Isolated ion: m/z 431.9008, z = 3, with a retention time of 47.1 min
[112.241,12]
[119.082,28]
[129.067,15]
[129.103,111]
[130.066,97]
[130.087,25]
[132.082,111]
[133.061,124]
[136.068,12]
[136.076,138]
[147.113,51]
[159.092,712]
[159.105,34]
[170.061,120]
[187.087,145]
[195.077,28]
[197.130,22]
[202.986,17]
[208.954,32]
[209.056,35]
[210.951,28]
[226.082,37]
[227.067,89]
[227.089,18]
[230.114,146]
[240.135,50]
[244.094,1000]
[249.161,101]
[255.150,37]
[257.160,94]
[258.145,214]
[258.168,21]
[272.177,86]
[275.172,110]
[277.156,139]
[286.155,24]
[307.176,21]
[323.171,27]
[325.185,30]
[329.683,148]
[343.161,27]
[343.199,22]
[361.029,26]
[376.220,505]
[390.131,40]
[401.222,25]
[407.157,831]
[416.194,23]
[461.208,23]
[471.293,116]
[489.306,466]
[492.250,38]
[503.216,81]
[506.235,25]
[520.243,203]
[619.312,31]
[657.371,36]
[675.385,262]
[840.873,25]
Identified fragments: 129.10 y1-H2O, 130.09 y1-NH3, 136.08 immonium Y, 147.11 y1, 159.09 immonium W, 226.08 b2-H2O, 227.07 b2-NH3, 230.11 TQ internal, 244.09 b2, 249.16 YL-CO internal, 257.16 y2-H2O, 258.15 y2-NH3, 275.17 y2, 277.16 YL internal, 286.16 VW internal, 325.19 LTQ-H2O internal, 329.68 y5-NH3++, 343.20 LTQ internal, 376.22 y3, 390.13 b3-NH3, 401.22 WLT internal, 407.16 b3, 471.29 y4-H2O, 489.31 y4, 492.25 a4, 503.22 b4-NH3, 520.24 b4, 619.31 b5, 657.37 y5-H2O, 675.39 y5
Call: DQYLVWLTQK, high, 99%
Elemental formula: C61H92N14O17; Monoisotopic mass: 1292.6765 Da; From protein: Phosphatidylinositol 3-kinase regulatory subunit beta (PIK3R2, O00459); Protein's organism: Homo sapiens; Precursor neutral mass: 1292.681 Da; Stretches of unproven order: D1-Q2

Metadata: Sample origin: Homo sapiens. Digestion of the proteins employed trypsin. Fragmentation | HCD.